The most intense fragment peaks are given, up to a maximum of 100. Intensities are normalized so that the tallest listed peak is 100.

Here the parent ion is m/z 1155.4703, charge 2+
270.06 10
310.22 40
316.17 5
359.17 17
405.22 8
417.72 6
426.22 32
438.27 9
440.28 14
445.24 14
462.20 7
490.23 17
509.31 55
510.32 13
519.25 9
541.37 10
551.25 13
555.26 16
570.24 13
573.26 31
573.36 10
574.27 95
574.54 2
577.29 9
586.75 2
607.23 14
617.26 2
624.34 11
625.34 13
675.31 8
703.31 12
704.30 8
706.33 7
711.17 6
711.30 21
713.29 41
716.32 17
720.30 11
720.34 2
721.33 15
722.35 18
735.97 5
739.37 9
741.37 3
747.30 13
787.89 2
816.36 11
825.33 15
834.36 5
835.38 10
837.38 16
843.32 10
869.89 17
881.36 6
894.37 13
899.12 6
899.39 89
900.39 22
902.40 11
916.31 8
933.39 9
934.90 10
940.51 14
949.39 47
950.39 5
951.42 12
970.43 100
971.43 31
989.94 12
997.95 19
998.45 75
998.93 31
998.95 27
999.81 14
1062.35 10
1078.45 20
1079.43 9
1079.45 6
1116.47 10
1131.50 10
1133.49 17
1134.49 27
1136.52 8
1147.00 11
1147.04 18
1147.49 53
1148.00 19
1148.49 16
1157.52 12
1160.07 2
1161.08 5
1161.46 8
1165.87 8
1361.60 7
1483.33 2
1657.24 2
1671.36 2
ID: EWQEFNDEVYAC[+57.0215]DDAQYK - 0.99
Chemical formula: C101H136N24O37S
Monoisotopic mass: 2308.9219 Da
Cleavages seen: 14 of 17
From protein: NPC intracellular sterol transporter 1-related protein 1 (NCR1, Q12200)
Position in protein: 212-229
Peak assignments: y8 (970.43) | y7 (899.39) | y4 (509.31) | b7 (949.39) | y2 (310.22) | b3-H2O (426.22) | y8 13C (971.43) | b4 (573.26) | y7 13C (900.39) | b8 (1078.45) | y16²⁺ (997.95) | y6-NH3 (722.35) | y9 (1133.49) | b4-H2O (555.26) | y6-H2O (721.33) | y4 13C (510.32) | b5-NH3 (703.31) | b5 (720.30) | y5 (624.34) | b6-H2O (816.36) | y9-NH3 (1116.47) | y3 (438.27) | y6 (739.37) | b8 13C (1079.43) | y11 (1361.60) | y7-H2O (881.36) | b2 (316.17) | b6 (834.36) | b7 13C (950.39) | y10²⁺ (617.26)

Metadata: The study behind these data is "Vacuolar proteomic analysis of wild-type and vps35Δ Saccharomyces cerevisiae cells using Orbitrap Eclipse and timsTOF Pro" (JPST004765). Sampled organism(s): Saccharomyces cerevisiae. Sample details: strain: BY4741; material: isolated vacuoles; genotype: vps35 deletion; time: stationary phase. Digestion of the proteins employed trypsin. Expect fragment mass errors of up to 0.5 m/z.